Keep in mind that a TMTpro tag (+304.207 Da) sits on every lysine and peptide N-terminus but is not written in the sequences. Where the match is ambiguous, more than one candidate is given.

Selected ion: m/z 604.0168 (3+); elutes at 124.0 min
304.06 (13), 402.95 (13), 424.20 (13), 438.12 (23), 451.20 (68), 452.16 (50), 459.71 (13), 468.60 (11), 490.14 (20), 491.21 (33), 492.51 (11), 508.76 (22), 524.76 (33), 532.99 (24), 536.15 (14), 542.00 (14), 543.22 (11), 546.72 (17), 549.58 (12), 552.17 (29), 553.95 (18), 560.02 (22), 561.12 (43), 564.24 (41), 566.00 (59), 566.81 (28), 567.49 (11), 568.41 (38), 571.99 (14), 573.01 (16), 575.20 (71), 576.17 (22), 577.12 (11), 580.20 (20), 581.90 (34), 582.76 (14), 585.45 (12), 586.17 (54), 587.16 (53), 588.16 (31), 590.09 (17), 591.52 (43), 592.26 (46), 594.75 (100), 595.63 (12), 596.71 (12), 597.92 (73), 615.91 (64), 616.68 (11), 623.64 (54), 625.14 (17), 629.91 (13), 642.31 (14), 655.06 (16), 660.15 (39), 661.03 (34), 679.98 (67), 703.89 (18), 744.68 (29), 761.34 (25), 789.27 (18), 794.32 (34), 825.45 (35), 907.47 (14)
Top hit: FVQSHLDDLK (0.95)
PTMs: only the fixed ones | Elemental formula: C70[13C]14H134N16[15N]4O23 | Calculated mass: 1809.0282 Da | Precursor mass error: +0.2 ppm | Intensity explained: 24% | Bonds covered: 5 of 9 | From protein: RRP12-like protein (Rrp12, Q6P5B0) | Residues: 810-819 | Stretches of unproven order: V2-H5
Peak identities: p-18^3 at 597.92, y1 at 451.20, y9^2 at 679.98, y7^2 or b7^2 at 566.00, b8^2 at 623.64, y2 at 564.24, y4 at 794.32, b6^2 at 508.76, y5 at 907.47, a1 at 424.20

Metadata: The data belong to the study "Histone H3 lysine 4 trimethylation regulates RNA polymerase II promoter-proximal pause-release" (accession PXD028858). The sample is from Mus musculus. Recorded for this sample: strain: E14 embryonic stem cells, DPY30-mAID; material: cells; extract: immunoprecipitate; mixed conditions: vehicle (DMSO) 0 h and auxin 8 h; anti-RNA polymerase II and IgG control pull-downs. The digestion used trypsin. The instrument was Orbitrap Fusion Lumos, and the fragmentation method was CID. Fragment masses are of low resolution, good to about 0.5 m/z.